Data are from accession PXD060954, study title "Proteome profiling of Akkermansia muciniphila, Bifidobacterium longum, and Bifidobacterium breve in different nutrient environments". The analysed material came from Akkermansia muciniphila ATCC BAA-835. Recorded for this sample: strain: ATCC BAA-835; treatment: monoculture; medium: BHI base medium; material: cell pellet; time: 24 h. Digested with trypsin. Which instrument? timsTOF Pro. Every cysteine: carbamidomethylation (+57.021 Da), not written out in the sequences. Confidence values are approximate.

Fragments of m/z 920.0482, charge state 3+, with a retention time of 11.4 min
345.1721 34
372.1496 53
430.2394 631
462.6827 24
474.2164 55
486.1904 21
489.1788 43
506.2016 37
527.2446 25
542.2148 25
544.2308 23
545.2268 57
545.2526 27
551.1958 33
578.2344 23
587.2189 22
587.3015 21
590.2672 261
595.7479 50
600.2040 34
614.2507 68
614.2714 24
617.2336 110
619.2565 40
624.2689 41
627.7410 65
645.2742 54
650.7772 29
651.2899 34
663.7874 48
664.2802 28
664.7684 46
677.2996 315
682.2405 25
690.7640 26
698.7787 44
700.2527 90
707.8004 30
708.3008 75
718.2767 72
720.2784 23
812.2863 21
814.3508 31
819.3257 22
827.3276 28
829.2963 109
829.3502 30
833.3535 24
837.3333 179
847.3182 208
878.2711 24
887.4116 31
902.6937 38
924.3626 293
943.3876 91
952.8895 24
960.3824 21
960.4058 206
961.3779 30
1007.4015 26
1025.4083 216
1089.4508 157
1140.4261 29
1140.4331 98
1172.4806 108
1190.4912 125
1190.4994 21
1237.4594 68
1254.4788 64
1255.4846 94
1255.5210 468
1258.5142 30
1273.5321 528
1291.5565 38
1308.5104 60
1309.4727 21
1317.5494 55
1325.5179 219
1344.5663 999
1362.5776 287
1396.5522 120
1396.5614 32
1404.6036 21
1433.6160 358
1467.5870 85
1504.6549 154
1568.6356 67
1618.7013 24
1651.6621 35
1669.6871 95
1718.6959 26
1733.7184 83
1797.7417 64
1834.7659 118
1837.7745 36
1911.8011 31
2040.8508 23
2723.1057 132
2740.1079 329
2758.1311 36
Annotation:
m/z 430.2394: y4
m/z 590.2672: y5
m/z 677.2996: y6
m/z 837.3333: y7
m/z 924.3626: y8
m/z 462.6827: y8^2
m/z 1025.4083: y9
m/z 1140.4331: y10
m/z 1254.4788: y11
m/z 627.7410: y11^2
m/z 1325.5179: y12
m/z 1396.5614: y13
m/z 698.7787: y13^2
m/z 1467.5870: y14
m/z 1568.6356: y15
m/z 1669.6871: y16
m/z 1911.8011: y18
m/z 2040.8508: y19
m/z 489.1788: b4
m/z 617.2336: b5
m/z 718.2767: b6
m/z 847.3182: b7
m/z 960.4058: b8
m/z 1089.4508: b9
m/z 1190.4994: b10
m/z 1291.5565: b11
m/z 1362.5776: b12
m/z 1433.6160: b13
m/z 1504.6549: b14
m/z 1618.7013: b15
m/z 1733.7184: b16
m/z 1834.7659: b17
m/z 819.3257: y7-18
m/z 1007.4015: y9-18
m/z 1237.4594: y11-17
m/z 1651.6621: y16-18
m/z 600.2040: b5-17
m/z 943.3876: b8-17
m/z 1172.4806: b10-18
m/z 1273.5321: b11-18
m/z 1344.5663: b12-18
m/z 2758.1311: precursor
m/z 372.1496: int AAND
m/z 486.1904: int QDNQ
m/z 1255.4846: y11+i
Potential peptides:
- MQDNQTELETTAAANDTSCSCPSAR - 99%
Modifications: only the fixed ones; Chemical formula: C105H172N34O47S3; Calculated mass: 2757.1276 Da; Error: -1.8 ppm; Protein's organism: Akkermansia muciniphila; Order taken from the database: M1-N4, P22-R25